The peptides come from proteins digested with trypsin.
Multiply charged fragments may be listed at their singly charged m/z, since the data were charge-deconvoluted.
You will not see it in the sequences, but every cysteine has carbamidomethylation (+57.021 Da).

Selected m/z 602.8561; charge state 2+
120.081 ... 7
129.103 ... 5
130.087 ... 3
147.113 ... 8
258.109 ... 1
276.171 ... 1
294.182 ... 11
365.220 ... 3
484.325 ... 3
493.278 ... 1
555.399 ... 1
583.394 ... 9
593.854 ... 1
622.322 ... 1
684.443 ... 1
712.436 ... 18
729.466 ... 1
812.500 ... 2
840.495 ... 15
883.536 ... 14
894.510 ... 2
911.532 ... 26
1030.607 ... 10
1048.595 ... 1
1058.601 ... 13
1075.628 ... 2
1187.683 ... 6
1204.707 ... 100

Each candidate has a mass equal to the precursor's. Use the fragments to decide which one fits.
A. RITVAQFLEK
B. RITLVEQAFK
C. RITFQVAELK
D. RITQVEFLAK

RITLVEQAFK, choice B. The counts of b and y ions that match are 3 for A, 11 for B, 3 for C and 3 for D.

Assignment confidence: very high
Annotation: 1204.71 (parent) | 911.53 (b8) | 712.44 (b6) | 840.50 (b7) | 883.54 (a8) | 1058.60 (b9) | 294.18 (y2) | 1030.61 (a9) | 583.39 (b5) | 147.11 (y1) | 120.08 (imm F) | 129.10 (y1-H2O) | 365.22 (y3) | 130.09 (y1-NH3) | 484.33 (b4) | 812.50 (a7) | 894.51 (b8-NH3) | 493.28 (y4) | 684.44 (a6) | 555.40 (a5) | 276.17 (y2-H2O) | 622.32 (y5) | 258.11 (int. EQ) | 593.85 (parent-H2O++)